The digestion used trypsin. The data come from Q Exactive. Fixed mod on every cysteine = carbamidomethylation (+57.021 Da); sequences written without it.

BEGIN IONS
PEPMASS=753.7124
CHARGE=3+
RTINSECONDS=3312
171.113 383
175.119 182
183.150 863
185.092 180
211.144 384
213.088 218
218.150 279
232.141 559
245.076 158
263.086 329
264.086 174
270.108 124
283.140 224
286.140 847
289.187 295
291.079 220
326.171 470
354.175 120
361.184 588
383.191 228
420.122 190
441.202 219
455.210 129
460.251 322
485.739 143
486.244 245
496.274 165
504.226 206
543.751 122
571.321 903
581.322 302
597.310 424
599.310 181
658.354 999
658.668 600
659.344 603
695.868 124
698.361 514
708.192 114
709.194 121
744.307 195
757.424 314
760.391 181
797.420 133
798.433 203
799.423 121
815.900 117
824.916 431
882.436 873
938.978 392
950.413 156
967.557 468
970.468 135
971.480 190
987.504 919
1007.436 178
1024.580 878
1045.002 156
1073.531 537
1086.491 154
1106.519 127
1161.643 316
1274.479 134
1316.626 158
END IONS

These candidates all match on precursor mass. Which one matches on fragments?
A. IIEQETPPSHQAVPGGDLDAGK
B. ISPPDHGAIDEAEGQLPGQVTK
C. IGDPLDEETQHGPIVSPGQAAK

Pick C, IGDPLDEETQHGPIVSPGQAAK. Totals of matched b and y ions: 1 for A, 2 for B and 21 for C.

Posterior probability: 99%
Identified fragments:
218.150: y2
289.187: y3
571.321: y6
658.354: y7
757.424: y8
967.557: y10
1024.580: y11
1161.643: y12
581.322: y12++
695.868: y14++
760.391: y15++
824.916: y16++
882.436: y17++
938.978: y18++
987.504: y19++
658.668: y19+++
1045.002: y20++
1073.531: y21++
171.113: b2
286.140: b3
383.191: b4
496.274: b5
815.900: y16-H2O++
183.150: internal PL-CO
185.092: internal SP
211.144: internal PL
213.088: internal DP
245.076: internal DE
270.108: internal GDP
283.140: internal PGQ
326.171: internal DPL
354.175: internal PGQA
455.210: internal PLDE